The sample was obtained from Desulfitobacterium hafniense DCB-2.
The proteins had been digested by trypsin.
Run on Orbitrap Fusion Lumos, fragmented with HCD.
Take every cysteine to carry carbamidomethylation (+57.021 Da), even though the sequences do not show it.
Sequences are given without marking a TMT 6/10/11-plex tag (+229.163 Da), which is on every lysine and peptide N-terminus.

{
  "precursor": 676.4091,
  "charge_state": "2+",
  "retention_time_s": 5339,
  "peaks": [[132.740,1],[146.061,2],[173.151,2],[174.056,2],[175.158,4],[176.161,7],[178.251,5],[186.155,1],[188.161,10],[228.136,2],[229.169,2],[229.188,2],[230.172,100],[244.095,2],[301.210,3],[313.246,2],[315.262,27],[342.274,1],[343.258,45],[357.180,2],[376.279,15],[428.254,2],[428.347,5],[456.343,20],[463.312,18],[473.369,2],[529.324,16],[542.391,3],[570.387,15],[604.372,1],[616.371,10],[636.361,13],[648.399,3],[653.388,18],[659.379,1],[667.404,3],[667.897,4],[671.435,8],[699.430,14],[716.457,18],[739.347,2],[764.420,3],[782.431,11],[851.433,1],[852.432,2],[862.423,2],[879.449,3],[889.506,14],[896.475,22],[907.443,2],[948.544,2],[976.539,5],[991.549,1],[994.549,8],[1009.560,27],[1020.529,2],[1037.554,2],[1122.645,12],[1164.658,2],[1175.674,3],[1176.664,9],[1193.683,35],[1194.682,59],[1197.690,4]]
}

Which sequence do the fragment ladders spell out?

Precursor neutral mass is 1350.804 Da (m/z 676.4091, charge state 2+).

Start at 19.018 (water plus a proton) and follow the y series from the C-terminus:
y1 376.279: +357.261 = K(+229.16)
y2 463.312: +87.033 = S
y3 653.388: +190.076 = W(+3.99)
y4 782.431: +129.043 = E
y5 896.475: +114.044 = N
y6 1009.560: +113.085 = L/I
MH+ - last y ion: 342.25 = L/I with the terminal +229.16

b ladder (N-terminus first), start = proton (1.007):
b1 343.258: +342.251 = L/I with the terminal +229.16
b2 456.343: +113.085 = L/I
b3 570.387: +114.044 = N
b4 699.430: +129.043 = E
b5 889.506: +190.076 = W(+3.99)
b6 976.539: +87.033 = S
From the last b ion to the whole peptide (MH+ - H2O): 357.26 = K(+229.16)

Matched to LLNEW(kyn)SK, 1350.791 Da calc. The ladders do not distinguish L from I.

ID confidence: 0.90
Identified fragments: 376.279: y1; 463.312: y2; 653.388: y3; 782.431: y4; 896.475: y5; 1009.560: y6; 343.258: b1; 456.343: b2; 570.387: b3; 699.430: b4; 889.506: b5; 976.539: b6; 636.361: y3-NH3; 764.420: y4-H2O; 879.449: y5-NH3; 991.549: y6-H2O; 315.262: a1; 428.347: a2; 542.391: a3; 671.435: a4; 948.544: a6; 667.404: parent-H2O(2+); 667.897: parent-NH3(2+); 228.136: internal-LN; 244.095: internal-NE; 357.180: internal-LNE; 230.172: whole tag